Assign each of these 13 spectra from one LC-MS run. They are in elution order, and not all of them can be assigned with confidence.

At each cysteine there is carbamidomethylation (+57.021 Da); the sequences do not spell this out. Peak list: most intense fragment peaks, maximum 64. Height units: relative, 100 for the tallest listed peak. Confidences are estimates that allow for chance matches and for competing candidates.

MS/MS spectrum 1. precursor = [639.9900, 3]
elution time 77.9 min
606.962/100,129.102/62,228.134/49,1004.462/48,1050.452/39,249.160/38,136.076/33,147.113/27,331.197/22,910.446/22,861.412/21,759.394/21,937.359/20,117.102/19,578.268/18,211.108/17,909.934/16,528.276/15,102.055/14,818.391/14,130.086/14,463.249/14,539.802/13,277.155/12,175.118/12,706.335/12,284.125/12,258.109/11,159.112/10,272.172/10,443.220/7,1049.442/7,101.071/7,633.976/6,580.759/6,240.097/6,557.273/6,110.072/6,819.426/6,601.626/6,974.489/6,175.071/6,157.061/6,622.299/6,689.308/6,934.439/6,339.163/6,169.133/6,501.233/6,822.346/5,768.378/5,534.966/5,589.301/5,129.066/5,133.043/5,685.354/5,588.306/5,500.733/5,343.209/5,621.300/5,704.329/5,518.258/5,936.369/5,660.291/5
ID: VPGEKESEKDLQDSQTK [90%]
PTMs: none
Calculated mass: 1916.9327 Da
Intensity explained: 37%
Bond coverage: 10 of 16
What each peak is: 606.962 is y16^3 | 129.102 is y1-H2O | 147.113 is y1 | 861.412 is y15^2 | 578.268 is y5 | 909.934 is y16^2 | 102.055 is E immonium | 130.086 is y1-NH3 | 463.249 is y4 | 706.335 is y6 | 101.071 is Q immonium | 633.976 is parent-H2O^3 | 819.426 is y7 | 689.308 is y6-NH3 | 934.439 is y8 | 169.133 is a2 | 768.378 is y13^2 | 704.329 is y12^2

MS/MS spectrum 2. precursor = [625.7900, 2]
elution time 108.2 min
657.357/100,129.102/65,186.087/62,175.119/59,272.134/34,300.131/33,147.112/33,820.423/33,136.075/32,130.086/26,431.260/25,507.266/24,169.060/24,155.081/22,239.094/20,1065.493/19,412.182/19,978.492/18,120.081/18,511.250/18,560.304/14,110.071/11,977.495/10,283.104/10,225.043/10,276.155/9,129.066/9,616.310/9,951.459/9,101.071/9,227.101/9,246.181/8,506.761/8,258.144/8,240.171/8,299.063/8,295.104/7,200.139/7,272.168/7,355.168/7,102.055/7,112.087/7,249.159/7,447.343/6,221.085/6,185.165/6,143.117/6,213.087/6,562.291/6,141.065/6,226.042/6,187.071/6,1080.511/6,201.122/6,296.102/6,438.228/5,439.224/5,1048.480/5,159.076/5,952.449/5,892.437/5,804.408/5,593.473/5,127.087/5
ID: GQNMYPEGQVK [90%]
PTMs: none
Calculated mass: 1249.5761 Da
Intensity explained: 61%
Bond coverage: 8 of 10
What each peak is: 657.357 is y6 | 129.102 is y1-H2O | 186.087 is b2 | 272.134 is a3 | 300.131 is b3 | 147.112 is y1 | 820.423 is y7 | 136.075 is Y immonium | 130.086 is y1-NH3 | 431.260 is y4 | 169.060 is b2-NH3 | 1065.493 is y9 | 412.182 is internal PEGQ | 511.250 is internal PEGQV | 560.304 is y5 | 283.104 is b3-NH3 | 951.459 is y8 | 101.071 is Q immonium | 227.101 is internal PE | 246.181 is y2 | 102.055 is E immonium | 187.071 is internal EG | 1048.480 is y9-NH3 | 159.076 is internal EG-CO

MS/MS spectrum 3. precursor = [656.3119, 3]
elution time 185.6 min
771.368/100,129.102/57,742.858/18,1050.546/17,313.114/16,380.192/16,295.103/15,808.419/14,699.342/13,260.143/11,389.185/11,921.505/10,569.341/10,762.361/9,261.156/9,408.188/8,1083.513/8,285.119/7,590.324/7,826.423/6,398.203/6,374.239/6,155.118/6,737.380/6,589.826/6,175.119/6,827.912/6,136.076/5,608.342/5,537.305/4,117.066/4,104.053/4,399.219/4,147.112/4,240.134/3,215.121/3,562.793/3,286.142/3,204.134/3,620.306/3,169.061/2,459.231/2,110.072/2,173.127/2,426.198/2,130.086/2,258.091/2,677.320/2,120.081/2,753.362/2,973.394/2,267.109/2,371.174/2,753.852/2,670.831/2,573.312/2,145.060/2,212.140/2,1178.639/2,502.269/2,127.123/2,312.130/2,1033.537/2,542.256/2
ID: [Gln->pyro-Glu]-QGGSIGSGTRPCPCPPLSR [99%]
PTMs: cyclisation to pyroglutamate on the N-terminus
Calculated mass: 1965.9149 Da
Intensity explained: 52%
Bond coverage: 11 of 18
What each peak is: 771.368 is y14^2 | 742.858 is y13^2 | 313.114 is b4 | 295.103 is b4-H2O | 808.419 is y7-H2O | 699.342 is y12^2 | 569.341 is y5 | 762.361 is y14-H2O^2 | 408.188 is b5-H2O | 1083.513 is y9 | 285.119 is a4 | 826.423 is y7 | 398.203 is a5 | 175.119 is y1 | 827.912 is y15^2 | 117.066 is internal GS-CO | 620.306 is y10^2 | 169.061 is b2 | 426.198 is b5 | 258.091 is internal PC | 670.831 is y11^2 | 145.060 is internal GS | 542.256 is y9^2

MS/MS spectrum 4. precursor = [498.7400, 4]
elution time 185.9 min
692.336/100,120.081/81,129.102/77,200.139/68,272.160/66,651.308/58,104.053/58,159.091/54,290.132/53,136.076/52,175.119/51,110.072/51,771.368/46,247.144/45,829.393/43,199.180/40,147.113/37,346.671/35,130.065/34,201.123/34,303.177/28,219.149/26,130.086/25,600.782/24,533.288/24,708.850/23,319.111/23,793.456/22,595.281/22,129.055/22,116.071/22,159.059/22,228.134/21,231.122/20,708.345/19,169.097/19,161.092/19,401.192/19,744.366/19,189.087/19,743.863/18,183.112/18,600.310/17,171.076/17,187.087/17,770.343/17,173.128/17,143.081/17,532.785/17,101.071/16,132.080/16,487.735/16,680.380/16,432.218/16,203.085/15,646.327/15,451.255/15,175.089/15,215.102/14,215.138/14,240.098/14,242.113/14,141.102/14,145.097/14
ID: MWSTATDLEKHPYEQR [99%]
PTMs: none
Calculated mass: 1990.9207 Da
Intensity explained: 36%
Bond coverage: 9 of 15
What each peak is: 692.336 is y5 | 104.053 is M immonium | 159.091 is W immonium | 290.132 is a2 | 136.076 is Y immonium | 175.119 is y1 | 110.072 is H immonium | 829.393 is y6 | 346.671 is y5^2 | 303.177 is y2 | 708.850 is y11^2 13C | 595.281 is y4 | 708.345 is y11^2 | 744.366 is y12^2 13C | 743.863 is y12^2 | 600.310 is y9^2 | 101.071 is Q immonium | 432.218 is y3

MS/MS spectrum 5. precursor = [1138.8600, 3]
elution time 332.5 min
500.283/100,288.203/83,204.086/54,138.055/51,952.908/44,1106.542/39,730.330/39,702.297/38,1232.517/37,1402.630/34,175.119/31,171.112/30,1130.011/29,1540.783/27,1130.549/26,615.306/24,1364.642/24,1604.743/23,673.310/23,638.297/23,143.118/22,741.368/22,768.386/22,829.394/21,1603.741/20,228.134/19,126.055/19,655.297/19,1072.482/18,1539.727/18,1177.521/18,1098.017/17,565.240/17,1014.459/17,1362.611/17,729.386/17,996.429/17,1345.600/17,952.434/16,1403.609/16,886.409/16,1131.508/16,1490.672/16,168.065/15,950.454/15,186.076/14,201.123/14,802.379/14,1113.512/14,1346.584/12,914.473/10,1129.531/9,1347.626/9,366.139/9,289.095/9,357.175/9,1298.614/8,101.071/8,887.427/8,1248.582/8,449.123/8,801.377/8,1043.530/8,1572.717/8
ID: AVGEPMRPLAEECCQLGLGLCDQVDDPDLR with an M+1 precursor [90%]
PTMs: only the fixed ones
Calculated mass: 3412.5520 Da
Intensity explained: 39%
Bond coverage: 15 of 29
What each peak is: 500.283 is y4 | 288.203 is y2 | 730.330 is y6 | 1232.517 is y10 | 1402.630 is y12 | 175.119 is y1 | 171.112 is b2 | 615.306 is y5 | 673.310 is y11^2 | 143.118 is a2 | 741.368 is b7 | 829.394 is y7 | 228.134 is b3 | 1072.482 is y9 | 1345.600 is y11 | 357.175 is b4 | 101.071 is Q immonium | 449.123 is internal CCQ | 1572.717 is y14

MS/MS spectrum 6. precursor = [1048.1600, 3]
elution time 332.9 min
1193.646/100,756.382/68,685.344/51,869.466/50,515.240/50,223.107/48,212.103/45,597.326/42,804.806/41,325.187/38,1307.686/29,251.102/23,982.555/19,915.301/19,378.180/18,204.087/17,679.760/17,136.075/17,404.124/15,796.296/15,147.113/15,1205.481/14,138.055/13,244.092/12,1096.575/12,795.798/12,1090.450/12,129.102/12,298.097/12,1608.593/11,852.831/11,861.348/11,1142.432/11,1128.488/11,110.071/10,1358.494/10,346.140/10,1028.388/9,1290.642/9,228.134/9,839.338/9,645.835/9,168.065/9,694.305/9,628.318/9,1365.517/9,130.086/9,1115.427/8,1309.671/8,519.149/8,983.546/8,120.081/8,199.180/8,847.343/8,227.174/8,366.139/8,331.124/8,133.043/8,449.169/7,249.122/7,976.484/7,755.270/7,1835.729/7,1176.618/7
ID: SYSENLCHVDCQDLLNPNLLAGIHCAK with an M+1 precursor [90%]
PTMs: only the fixed ones
Calculated mass: 3140.4478 Da
Intensity explained: 79%
Bond coverage: 16 of 26
What each peak is: 1193.646 is y11 | 756.382 is y7 | 685.344 is y6 | 869.466 is y8 | 515.240 is y4 | 223.107 is a2 | 212.103 is internal NP | 597.326 is y11^2 | 804.806 is b13^2 | 325.187 is internal LNP | 1307.686 is y12 | 251.102 is b2 | 982.555 is y9 | 378.180 is y3 | 136.075 is Y immonium | 404.124 is internal DCQ | 796.296 is b13-NH3^2 | 147.113 is y1 | 1205.481 is b10 | 244.092 is internal EN | 795.798 is b13-H2O^2 | 129.102 is y1-H2O | 298.097 is internal CH | 1608.593 is b13 | 852.831 is b14-NH3^2 | 861.348 is b14^2 | 1128.488 is b19-NH3^2 | 110.071 is H immonium | 228.134 is internal NL | 645.835 is y12-NH3^2 | 694.305 is b6 | 628.318 is y5 | 1365.517 is b11 | 130.086 is y1-NH3 | 519.149 is internal DCQD | 199.180 is internal LL-CO | 227.174 is internal LL | 331.124 is internal SEN | 133.043 is C(cam) immonium | 449.169 is b4-H2O | 1176.618 is y11-NH3

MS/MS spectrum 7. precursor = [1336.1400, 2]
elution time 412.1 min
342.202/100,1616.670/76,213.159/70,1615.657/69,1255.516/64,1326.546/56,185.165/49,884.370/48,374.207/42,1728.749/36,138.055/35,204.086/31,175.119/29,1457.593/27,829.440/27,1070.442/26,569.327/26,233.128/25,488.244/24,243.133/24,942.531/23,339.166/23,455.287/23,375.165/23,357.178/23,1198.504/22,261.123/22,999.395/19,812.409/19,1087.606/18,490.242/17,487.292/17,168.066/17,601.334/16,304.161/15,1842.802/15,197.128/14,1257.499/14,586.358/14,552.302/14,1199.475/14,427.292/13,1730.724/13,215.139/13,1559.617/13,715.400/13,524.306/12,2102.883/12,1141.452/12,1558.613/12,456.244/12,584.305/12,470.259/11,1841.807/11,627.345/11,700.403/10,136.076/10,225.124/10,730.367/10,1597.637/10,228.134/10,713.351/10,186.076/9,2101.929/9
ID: VIEINPYLLGTMAGGAADCSFWER with an M+1 precursor [90%]
PTMs: only the fixed ones
Calculated mass: 2669.2618 Da
Intensity explained: 79%
Bond coverage: 19 of 23
What each peak is: 342.202 is b3 | 1616.670 is y15 13C | 213.159 is b2 | 1615.657 is y15 | 1255.516 is y11 | 1326.546 is y12 | 185.165 is a2 | 884.370 is y6 | 374.207 is internal PYL | 1728.749 is y16 | 175.119 is y1 | 1457.593 is y13 | 829.440 is b7 | 1070.442 is y8 | 569.327 is b5 | 233.128 is internal PY-CO | 243.133 is internal IE | 942.531 is b8 | 339.166 is internal EIN-H2O | 455.287 is b4 | 375.165 is internal NPY | 357.178 is internal EIN | 1198.504 is y10 | 261.123 is internal PY | 999.395 is y7 | 812.409 is b7-NH3 | 490.242 is y3 | 487.292 is internal PYLL | 304.161 is y2 | 1842.802 is y17 13C | 552.302 is b5-NH3 | 427.292 is a4 | 215.139 is internal IE-CO | 1559.617 is y14 13C | 1141.452 is y9 | 1558.613 is y14 | 470.259 is internal IEIN | 1841.807 is y17 | 136.076 is Y immonium | 225.124 is internal IE-H2O | 1597.637 is y15-H2O | 228.134 is internal IN | 2101.929 is y19

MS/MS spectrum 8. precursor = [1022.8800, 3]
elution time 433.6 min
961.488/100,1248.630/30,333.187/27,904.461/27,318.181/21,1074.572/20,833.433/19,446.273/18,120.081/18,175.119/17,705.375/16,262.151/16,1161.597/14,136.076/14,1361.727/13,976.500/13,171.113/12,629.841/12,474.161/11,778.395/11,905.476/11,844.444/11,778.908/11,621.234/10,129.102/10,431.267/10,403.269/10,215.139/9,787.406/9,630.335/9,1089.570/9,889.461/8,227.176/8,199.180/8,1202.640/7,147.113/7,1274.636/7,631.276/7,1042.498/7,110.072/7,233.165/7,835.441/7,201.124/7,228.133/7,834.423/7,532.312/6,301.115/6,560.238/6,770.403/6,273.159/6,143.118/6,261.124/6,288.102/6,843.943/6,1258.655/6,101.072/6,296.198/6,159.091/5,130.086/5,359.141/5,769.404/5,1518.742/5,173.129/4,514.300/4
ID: VAFITGGGTGLGK[Carbamyl]GMTTLLSSLGAQCVIASR [90%]
PTMs: carbamylation on K13
Calculated mass: 3065.6002 Da
Intensity explained: 65%
Bond coverage: 18 of 30
What each peak is: 961.488 is y9 | 1248.630 is y12 | 333.187 is y3 | 904.461 is y8 | 318.181 is b3 | 1074.572 is y10 | 833.433 is y7 | 446.273 is y4 | 120.081 is F immonium | 175.119 is y1 | 705.375 is y6 | 262.151 is y2 | 1161.597 is y11 | 1361.727 is y13 | 171.113 is b2 | 844.444 is b18-H2O^2 | 431.267 is b4 | 403.269 is a4 | 215.139 is internal IT | 630.335 is b14^2 | 227.176 is internal LL | 199.180 is internal LL-CO | 1202.640 is b13 | 201.124 is internal LS | 228.133 is internal GLG | 532.312 is b5 | 143.118 is a2 | 101.072 is Q immonium | 173.129 is internal LS-CO | 514.300 is b5-H2O

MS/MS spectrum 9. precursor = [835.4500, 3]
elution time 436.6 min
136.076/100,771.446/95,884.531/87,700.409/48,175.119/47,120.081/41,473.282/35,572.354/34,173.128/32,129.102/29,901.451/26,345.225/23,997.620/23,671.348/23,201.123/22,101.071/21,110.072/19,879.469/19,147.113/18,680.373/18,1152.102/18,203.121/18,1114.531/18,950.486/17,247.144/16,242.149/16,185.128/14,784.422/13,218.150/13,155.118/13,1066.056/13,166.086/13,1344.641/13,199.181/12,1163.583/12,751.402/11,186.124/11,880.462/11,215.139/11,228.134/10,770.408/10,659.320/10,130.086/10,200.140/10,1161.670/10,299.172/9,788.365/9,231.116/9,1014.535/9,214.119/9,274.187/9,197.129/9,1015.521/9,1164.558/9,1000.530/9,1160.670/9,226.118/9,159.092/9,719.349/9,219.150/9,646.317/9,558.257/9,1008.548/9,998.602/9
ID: VMPALM[Oxidation]EILQSDYILAQVQAVR [95%]
PTMs: oxidation on M6
Calculated mass: 2503.3179 Da
Intensity explained: 56%
Bond coverage: 15 of 21
What each peak is: 136.076 is Y immonium | 771.446 is y7 | 884.531 is y8 | 700.409 is y6 | 175.119 is y1 | 473.282 is y4 | 572.354 is y5 | 901.451 is b8 | 345.225 is y3 | 997.620 is y9 | 101.071 is Q immonium | 203.121 is a2 | 242.149 is internal LQ | 185.128 is internal AL | 1344.641 is b12 | 228.134 is internal QV | 659.320 is b6 | 200.140 is internal QV-CO | 1161.670 is y10 13C | 299.172 is internal AQV | 788.365 is b7 | 231.116 is b2 | 1014.535 is b9 | 274.187 is y2 | 1160.670 is y10 | 558.257 is internal PALM[Oxidation]E

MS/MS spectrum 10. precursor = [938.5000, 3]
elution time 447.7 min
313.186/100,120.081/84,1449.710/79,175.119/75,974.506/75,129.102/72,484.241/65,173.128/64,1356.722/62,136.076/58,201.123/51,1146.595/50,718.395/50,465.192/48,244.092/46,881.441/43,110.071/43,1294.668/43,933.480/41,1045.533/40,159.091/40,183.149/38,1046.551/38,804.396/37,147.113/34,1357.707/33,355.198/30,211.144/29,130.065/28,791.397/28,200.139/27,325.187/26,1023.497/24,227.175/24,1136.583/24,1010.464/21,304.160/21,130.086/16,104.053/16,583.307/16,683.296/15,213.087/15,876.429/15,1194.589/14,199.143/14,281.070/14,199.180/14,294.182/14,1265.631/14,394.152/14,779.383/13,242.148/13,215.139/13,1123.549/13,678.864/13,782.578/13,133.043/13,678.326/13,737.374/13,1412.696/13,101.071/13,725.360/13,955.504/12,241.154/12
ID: SLETPLNSLLFNQPLTAGLCQLVER [90%]
PTMs: only the fixed ones
Calculated mass: 2812.4793 Da
Intensity explained: 33%
Bond coverage: 9 of 24
What each peak is: 120.081 is F immonium | 175.119 is y1 | 974.506 is y8 | 173.128 is a2 | 1356.722 is y12 | 201.123 is b2 | 1146.595 is y10 | 1045.533 is y9 | 804.396 is y6 | 791.397 is y14-NH3^2 | 325.187 is internal PLN | 304.160 is y2 | 242.148 is internal AGL | 678.864 is y12^2 | 133.043 is C(cam) immonium | 737.374 is b7-H2O | 101.071 is Q immonium | 955.504 is b9

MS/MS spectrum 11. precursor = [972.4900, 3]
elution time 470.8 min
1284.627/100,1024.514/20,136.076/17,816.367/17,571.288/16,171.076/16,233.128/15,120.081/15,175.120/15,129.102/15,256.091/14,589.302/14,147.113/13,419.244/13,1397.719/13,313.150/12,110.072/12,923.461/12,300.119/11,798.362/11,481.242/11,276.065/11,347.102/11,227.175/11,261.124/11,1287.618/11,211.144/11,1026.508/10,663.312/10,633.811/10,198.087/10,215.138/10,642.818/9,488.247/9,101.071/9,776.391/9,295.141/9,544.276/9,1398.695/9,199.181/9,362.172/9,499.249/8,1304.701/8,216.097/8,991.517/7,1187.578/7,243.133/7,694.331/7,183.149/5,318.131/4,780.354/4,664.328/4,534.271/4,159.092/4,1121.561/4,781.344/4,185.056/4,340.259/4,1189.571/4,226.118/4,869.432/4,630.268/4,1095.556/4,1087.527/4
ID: STEPSQSVPLYNTLLPYTFLEDMIR with an M+1 precursor [90%]
PTMs: none
Calculated mass: 2913.4470 Da
Intensity explained: 72%
Bond coverage: 15 of 24
What each peak is: 1284.627 is y10 | 1024.514 is y8 | 136.076 is Y immonium | 816.367 is b8 | 171.076 is b2-H2O | 233.128 is internal PY-CO | 120.081 is F immonium | 175.120 is y1 | 589.302 is internal PLYNT | 419.244 is y3 | 1397.719 is y11 | 313.150 is internal PSQ | 923.461 is y7 | 300.119 is b3-H2O | 798.362 is b8-H2O | 227.175 is internal LL | 261.124 is internal PY | 211.144 is internal PL | 1026.508 is b10 | 663.312 is y5 | 633.811 is y10-H2O^2 | 198.087 is internal SQ-H2O | 215.138 is internal TL | 642.818 is y10^2 | 488.247 is internal PLYN | 101.071 is Q immonium | 776.391 is y6 | 295.141 is internal PSQ-H2O | 199.181 is internal LL-CO | 362.172 is internal PYT | 499.249 is internal PSQSV | 216.097 is internal SQ | 1187.578 is y9 | 243.133 is internal LE | 183.149 is internal PL-CO | 318.131 is b3 | 534.271 is y4 | 1189.571 is b11 | 630.268 is b6

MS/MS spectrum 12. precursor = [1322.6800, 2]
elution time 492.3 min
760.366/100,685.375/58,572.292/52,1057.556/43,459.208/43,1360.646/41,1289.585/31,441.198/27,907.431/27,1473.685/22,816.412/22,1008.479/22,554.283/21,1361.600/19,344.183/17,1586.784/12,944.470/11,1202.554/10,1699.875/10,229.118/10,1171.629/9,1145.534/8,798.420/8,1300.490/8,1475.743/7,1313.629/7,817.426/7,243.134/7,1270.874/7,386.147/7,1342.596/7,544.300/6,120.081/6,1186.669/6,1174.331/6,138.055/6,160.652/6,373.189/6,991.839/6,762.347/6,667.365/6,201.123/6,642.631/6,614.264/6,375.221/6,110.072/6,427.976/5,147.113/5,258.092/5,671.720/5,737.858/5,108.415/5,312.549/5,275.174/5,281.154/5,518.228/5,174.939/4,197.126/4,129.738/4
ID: DITELLMQLLLASGHTFPCQLDK with an M+1 precursor [90%]
PTMs: only the fixed ones
Calculated mass: 2642.3448 Da
Intensity explained: 76%
Bond coverage: 16 of 22
What each peak is: 760.366 is y6 | 685.375 is b6 | 572.292 is b5 | 1057.556 is b9 | 459.208 is b4 | 1360.646 is y12 | 1289.585 is y11 | 441.198 is b4-H2O | 907.431 is y7 | 816.412 is b7 | 1008.479 is y8 | 554.283 is b5-H2O | 344.183 is internal ITE | 1586.784 is y14 | 944.470 is b8 | 1202.554 is y10 | 1699.875 is y15 | 229.118 is b2 | 1145.534 is y9 | 243.134 is internal EL | 386.147 is internal PCQ | 1342.596 is y12-H2O | 544.300 is a5 | 120.081 is F immonium | 373.189 is internal LMQ | 667.365 is b6-H2O | 201.123 is a2 | 375.221 is y3 | 110.072 is H immonium | 147.113 is y1

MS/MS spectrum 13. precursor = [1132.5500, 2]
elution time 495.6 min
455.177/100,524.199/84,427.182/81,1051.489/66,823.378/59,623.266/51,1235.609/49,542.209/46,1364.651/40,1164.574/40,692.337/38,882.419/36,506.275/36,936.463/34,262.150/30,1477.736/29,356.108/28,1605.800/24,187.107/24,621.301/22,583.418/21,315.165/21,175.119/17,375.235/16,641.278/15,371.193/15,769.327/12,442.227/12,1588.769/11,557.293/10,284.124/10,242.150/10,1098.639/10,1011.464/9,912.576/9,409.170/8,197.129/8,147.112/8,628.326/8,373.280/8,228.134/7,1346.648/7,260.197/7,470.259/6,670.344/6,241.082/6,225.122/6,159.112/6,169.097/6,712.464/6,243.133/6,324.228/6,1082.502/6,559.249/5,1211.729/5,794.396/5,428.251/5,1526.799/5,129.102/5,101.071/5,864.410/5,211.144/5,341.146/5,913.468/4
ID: QEDVSVQLEALDIMADMLSR with an M+1 precursor [65%]; else Q[Deamidated]EDVSVQLEALDIMADMLSR [25%]
What each peak is for the first candidate: 455.177 is b4-NH3 | 1051.489 is y9 | 823.378 is y7 | 1235.609 is y11 | 542.209 is b5-NH3 | 1364.651 is y12 | 1164.574 is y10 | 692.337 is y6 | 882.419 is b8-NH3 | 506.275 is y4 | 936.463 is y8 | 262.150 is y2 | 1477.736 is y13 | 356.108 is b3-NH3 | 1605.800 is y14 | 187.107 is internal VS | 621.301 is y5 | 315.165 is internal SVQ | 175.119 is y1 | 375.235 is y3 | 641.278 is b6-NH3 | 371.193 is internal QLE | 769.327 is b7-NH3 | 442.227 is internal QLEA | 1588.769 is y14-NH3 | 242.150 is internal QL | 1011.464 is b9-NH3 | 228.134 is internal VQ | 1346.648 is y12-H2O | 470.259 is internal VQLE | 241.082 is b2-NH3 | 225.122 is internal LE-H2O | 159.112 is internal VS-CO | 169.097 is internal VS-H2O | 243.133 is internal LE | 1082.502 is b10-NH3 | 794.396 is y14-H2O^2 | 428.251 is internal SVQL | 101.071 is a1

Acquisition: Sample from Homo sapiens. Sample details: material: ejaculated spermatozoa. The proteins had been digested by trypsin. The spectra were recorded with HCD fragmentation.